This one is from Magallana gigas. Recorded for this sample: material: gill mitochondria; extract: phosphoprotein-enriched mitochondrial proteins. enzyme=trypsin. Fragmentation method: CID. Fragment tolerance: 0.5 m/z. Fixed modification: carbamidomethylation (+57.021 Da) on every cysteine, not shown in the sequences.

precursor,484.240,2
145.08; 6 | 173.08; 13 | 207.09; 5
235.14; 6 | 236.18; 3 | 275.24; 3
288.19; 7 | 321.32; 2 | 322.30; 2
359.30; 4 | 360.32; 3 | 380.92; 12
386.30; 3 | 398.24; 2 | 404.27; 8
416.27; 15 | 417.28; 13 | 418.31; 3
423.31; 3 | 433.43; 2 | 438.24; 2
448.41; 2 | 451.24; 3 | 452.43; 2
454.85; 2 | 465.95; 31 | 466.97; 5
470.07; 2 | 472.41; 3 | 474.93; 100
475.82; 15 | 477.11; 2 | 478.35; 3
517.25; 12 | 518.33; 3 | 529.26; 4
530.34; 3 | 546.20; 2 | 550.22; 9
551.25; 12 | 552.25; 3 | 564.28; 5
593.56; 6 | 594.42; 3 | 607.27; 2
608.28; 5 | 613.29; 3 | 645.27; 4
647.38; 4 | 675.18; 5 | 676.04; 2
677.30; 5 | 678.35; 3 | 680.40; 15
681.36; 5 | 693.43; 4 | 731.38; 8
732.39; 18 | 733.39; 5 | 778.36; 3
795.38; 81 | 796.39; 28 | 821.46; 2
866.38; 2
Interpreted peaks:
275.24 → y2 +QK
404.27 → y3 +E
517.25 → y4 +L
680.40 → y5 +Y
795.38 → y6 +D
398.24 → y6++
866.38 → y7 +A
173.08 → b2 +TA
288.19 → b3 +D
451.24 → b4 +Y
564.28 → b5 +L
693.43 → b6 +E
821.46 → b7 +Q
386.30 → y3-H2O
778.36 → y6-NH3
546.20 → b5-H2O
145.08 → a2
474.93 → prec-H2O++
518.33 → y4 13C
681.36 → y5 13C
796.39 → y6 13C
Peptide call: TADYLEQK 99%
Modifications: none
Formula: C42H66N10O16
Calculated monoisotopic mass: 966.4658 Da
Intensity explained: 56%
Bond coverage: 7 of 7
Observed mass: 966.465 Da
Stretches of unproven order: none